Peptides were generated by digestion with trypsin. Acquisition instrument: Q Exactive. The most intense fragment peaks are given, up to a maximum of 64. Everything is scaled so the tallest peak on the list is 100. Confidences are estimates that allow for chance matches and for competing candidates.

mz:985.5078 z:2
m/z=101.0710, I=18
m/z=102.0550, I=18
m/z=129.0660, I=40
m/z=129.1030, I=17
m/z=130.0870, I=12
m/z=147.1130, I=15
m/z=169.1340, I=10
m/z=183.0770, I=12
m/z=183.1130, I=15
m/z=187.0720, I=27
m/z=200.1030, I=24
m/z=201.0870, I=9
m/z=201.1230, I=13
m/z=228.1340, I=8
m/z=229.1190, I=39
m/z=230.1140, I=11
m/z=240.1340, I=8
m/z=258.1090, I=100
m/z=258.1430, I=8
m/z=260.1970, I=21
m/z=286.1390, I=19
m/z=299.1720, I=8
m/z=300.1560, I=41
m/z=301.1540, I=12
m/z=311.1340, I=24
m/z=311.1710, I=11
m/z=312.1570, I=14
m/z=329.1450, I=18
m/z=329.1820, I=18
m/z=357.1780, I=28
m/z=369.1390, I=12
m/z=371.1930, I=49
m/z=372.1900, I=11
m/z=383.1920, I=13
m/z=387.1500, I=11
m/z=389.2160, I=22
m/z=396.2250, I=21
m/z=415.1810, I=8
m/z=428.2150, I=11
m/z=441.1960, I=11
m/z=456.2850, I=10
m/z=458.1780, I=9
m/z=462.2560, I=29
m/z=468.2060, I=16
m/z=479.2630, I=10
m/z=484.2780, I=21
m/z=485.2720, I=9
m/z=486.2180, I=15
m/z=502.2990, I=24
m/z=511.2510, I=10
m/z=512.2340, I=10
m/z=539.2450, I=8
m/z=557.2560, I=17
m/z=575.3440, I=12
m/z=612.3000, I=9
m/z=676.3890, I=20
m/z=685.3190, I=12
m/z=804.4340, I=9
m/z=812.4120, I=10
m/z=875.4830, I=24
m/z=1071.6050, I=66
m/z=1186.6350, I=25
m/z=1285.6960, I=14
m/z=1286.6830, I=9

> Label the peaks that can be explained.
147.1130 (y1 +K) | 260.1970 (y2 +I) | 462.2560 (y4 +SD) | 575.3440 (y5 +I) | 676.3890 (y6 +T) | 875.4830 (y8 +AQ) | 1071.6050 (y10 +PV) | 1186.6350 (y11 +D) | 1285.6960 (y12 +V) | 129.0660 (b2 +AG) | 258.1090 (b3 +E) | 357.1780 (b4 +V) | 486.2180 (b5 +E) | 557.2560 (b6 +A) | 685.3190 (b7 +Q) | 129.1030 (y1-H2O) | 130.0870 (y1-NH3) | 479.2630 (y9-NH3++) | 468.2060 (b5-H2O) | 539.2450 (b6-H2O) | 101.0710 (a2) | 230.1140 (a3) | 329.1820 (a4) | 183.0770 (int(EA-H2O)) | 183.1130 (int(IS-H2O)) | 187.0720 (int(GE)) | 200.1030 (int(AQ)) | 201.0870 (int(EA)) | 201.1230 (int(IS)) | 228.1340 (int(QV)) | 229.1190 (int(EV)) | 286.1390 (int(GEV)) | 299.1720 (int(AQV)) | 300.1560 (int(VEA)) | 311.1340 (int(EAQ-H2O)) | 312.1570 (int(VDP)) | 329.1450 (int(EAQ)) | 383.1920 (int(DPVA)) | 396.2250 (int(PVAQ)) | 415.1810 (int(GEVE)) | 428.2150 (int(VEAQ)) | 102.0550 (immonium E)

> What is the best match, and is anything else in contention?
- AGEVEAQVDPVAQTISDIK, probability 99%

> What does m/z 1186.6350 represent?
m/z: 1186.6350 | Ion: y11 | Description: the last 11 residues (DPVAQTISDIK), charge 1+